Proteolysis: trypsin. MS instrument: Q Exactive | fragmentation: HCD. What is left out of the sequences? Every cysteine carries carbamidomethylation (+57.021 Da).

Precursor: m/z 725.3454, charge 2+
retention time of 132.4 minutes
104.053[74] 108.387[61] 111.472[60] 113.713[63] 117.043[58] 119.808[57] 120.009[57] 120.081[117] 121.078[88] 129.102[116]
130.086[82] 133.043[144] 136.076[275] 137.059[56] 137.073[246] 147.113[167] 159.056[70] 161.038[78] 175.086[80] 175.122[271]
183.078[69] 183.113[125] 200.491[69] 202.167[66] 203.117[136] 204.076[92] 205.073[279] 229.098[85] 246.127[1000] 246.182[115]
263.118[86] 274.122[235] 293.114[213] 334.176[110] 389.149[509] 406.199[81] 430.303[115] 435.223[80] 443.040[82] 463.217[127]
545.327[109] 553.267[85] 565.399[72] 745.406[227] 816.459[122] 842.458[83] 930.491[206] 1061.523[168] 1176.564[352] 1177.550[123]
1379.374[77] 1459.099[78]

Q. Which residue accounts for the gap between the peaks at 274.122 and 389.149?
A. The peaks are 115.027 apart, matching aspartate (D) with residue mass 115.027.

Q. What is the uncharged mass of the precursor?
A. Using (m/z − 1.00728) × 2, the mass is 1448.676 Da.

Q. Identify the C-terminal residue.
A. K = lysine.

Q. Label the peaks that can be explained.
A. y1 +K (147.113); y2 +V (246.182); y4 +AI (430.303); y5 +D (545.327); y7 +AE (745.406); y8 +A (816.459); y9 +N (930.491); y10 +M (1061.523); y11 +D (1176.564); b2 +CL (274.122); b3 +D (389.149); y1-18 (129.102); y1-17 (130.086); a1 (133.043); a2 (246.127); imm M (104.053)

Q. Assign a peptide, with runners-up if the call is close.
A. CLDMNAAEDAIVK - 0.90

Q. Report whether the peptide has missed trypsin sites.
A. Missed cleavages: none.

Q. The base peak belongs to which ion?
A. What appears at m/z 246.127 is a2, namely the first 2 residues (CL), charge 1+, minus CO.

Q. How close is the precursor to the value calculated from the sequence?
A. The calculated m/z comes out at 725.3393, for an error of +8.5 ppm.